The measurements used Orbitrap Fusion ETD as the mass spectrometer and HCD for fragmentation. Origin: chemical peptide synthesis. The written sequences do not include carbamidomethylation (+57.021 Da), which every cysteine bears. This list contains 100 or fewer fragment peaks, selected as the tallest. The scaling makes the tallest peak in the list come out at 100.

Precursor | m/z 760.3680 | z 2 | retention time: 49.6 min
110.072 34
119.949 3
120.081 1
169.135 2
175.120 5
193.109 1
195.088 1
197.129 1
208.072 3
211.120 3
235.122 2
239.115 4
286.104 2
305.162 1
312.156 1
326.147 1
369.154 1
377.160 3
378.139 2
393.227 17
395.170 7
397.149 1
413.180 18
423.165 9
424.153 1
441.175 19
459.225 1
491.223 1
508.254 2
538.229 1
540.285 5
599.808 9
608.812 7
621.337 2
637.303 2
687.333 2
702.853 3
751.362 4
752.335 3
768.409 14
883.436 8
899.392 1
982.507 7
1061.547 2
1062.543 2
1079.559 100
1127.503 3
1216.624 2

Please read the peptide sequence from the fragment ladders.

The precursor ion at m/z 760.3680 carries charge 2+, so its neutral mass is 1518.721 Da.

We read the y series from the C-terminus, starting from water plus a proton (19.018):
y1 175.120: +156.102 = R
y3 393.227: +218.107 = perhaps A + F (order unknown)
y4 508.254: +115.027 = D
y5 621.337: +113.083 = L/I
y6 768.409: +147.072 = F
y7 883.436: +115.027 = D
y8 982.507: +99.071 = V
y9 1079.559: +97.052 = P
y10 1216.624: +137.065 = H
Delta mass, final y ion to intact peptide (MH+): 303.10 = an open gap

b series | from N-terminus | start H+ (1.007):
b(n) 441.175: +440.168 = an open gap
b(n) 538.229: +97.054 = P
b(n) 637.303: +99.074 = V
b(n) 899.392: +262.089 = perhaps D + F, or M + M (order unknown)
b(n) 1127.503: +228.111 = perhaps D + L/I, or E + V, or M + P (order unknown)
Beyond the last b ion, up to the whole peptide (MH+, less water): 374.22 = an open gap

Putting the steps together: <303.10>HPVDFLD<218.107>R. This is not a full sequence. Each L may be isoleucine.

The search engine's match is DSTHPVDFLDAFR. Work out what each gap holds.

303.10 = DST (calculated 303.107)
218.107 = AF (calculated 218.106)
The whole peptide comes to 1518.710 Da, against 1518.721 measured.

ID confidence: very strong
Fragment assignments: 1079.559 is y9; 110.072 is imm. H; 441.175 is b4; 413.180 is a4; 393.227 is y3; 768.409 is y6; 599.808 is y10-H2O++; 423.165 is b4-H2O; 883.436 is y7; 608.812 is y10++; 982.507 is y8; 175.120 is y1; 540.285 is y9++; 239.115 is internal-TH; 751.362 is precursor-H2O++; 702.853 is y12++; 211.120 is internal-TH-CO; 1127.503 is b10; 286.104 is b3-H2O; 235.122 is internal-HP; 1216.624 is y10; 508.254 is y4; 1062.543 is y9-H2O isotope; 169.135 is internal-PV-CO; 687.333 is internal-PVDFLD; 621.337 is y5; 637.303 is b6; 1061.547 is y9-H2O; 312.156 is internal-PVD; 459.225 is internal-PVDF; 305.162 is y2-NH3; 491.223 is y4-NH3; 899.392 is b8; 197.129 is internal-PV; 538.229 is b5; 120.081 is imm. F; 326.147 is internal-STH